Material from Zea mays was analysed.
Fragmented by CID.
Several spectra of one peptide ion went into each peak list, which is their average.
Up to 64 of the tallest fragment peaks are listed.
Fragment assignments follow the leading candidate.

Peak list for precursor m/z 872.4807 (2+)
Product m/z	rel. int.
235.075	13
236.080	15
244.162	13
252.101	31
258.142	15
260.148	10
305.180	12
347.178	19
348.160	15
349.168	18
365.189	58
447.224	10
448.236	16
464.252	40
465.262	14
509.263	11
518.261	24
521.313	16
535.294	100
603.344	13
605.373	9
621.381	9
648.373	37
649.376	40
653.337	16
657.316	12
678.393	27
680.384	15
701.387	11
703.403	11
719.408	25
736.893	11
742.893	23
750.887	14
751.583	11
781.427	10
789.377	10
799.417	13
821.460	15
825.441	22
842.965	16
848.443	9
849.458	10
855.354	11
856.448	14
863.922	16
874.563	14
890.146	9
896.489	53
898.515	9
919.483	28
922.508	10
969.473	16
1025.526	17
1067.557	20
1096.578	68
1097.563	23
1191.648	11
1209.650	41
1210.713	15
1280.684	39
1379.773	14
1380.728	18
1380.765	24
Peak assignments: 235.08 b2-NH3, 244.16 y2, 252.10 b2, 347.18 b3-H2O, 348.16 b3-NH3, 365.19 b3, 447.22 b4-NH3, 464.25 b4, 465.26 b4 iso1, 518.26 b5-NH3, 535.29 b5, 648.37 b6, 678.39 y6, 701.39 b7-H2O, 719.41 b7, 750.89 b14(2+), 799.42 b15(2+), 825.44 y7, 848.44 b8, 896.49 y8, 919.48 b9, 1025.53 y9, 1096.58 y10, 1097.56 y10 iso1, 1191.65 y11-H2O, 1209.65 y11, 1280.68 y12, 1379.77 y13
Best hit: NHLVALAEAFPSLHPK
How sure: high, 99%
Runners-up: n/a
Modified residues: none; Share of listed intensity explained: 60%; Cleavages seen: 11 of 15; Order taken from the database: N1-H2, P11-H14